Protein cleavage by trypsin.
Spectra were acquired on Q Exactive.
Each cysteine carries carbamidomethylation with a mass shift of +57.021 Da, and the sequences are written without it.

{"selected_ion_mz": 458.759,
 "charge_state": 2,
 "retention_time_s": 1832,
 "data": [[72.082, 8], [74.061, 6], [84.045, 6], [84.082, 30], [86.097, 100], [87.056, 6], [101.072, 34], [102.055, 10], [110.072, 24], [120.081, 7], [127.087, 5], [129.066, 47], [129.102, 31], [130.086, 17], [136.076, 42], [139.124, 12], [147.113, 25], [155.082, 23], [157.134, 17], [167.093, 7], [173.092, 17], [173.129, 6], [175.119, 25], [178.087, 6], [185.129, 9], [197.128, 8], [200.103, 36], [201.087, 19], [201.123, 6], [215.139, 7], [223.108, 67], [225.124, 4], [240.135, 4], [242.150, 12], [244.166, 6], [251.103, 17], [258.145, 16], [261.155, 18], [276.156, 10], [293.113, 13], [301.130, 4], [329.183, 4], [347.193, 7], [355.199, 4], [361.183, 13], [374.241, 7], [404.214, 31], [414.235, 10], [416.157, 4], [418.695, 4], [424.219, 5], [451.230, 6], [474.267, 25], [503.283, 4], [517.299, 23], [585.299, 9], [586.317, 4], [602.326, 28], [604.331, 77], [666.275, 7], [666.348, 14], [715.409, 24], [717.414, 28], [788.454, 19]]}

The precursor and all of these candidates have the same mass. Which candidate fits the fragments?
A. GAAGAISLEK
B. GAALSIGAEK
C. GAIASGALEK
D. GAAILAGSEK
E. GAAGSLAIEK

B; GAALSIGAEK.

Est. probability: 0.99
Peak assignments: 86.097 L/I immonium, 604.331 y6, 129.066 b2, 200.103 b3, 101.072 a2, 404.214 y4, 129.102 y1-18, 84.082 K-17 immonium, 717.414 y7, 147.113 y1, 517.299 y5, 788.454 y8, 157.134 internal AL-28, 130.086 y1-17, 258.145 y2-18, 242.150 internal IGA, 102.055 E immonium, 276.156 y2, 185.129 internal AL, 347.193 y3, 201.123 internal LS, 173.129 internal LS-28, 84.045 E-18 immonium, 329.183 y3-18, 586.317 y6-18
Likely also present: AEIQIADR/2 at m/z 458.25, with 175.119 y1, 201.087 b2, 361.183 y3, 474.267 y4, 602.326 y5, 715.409 y6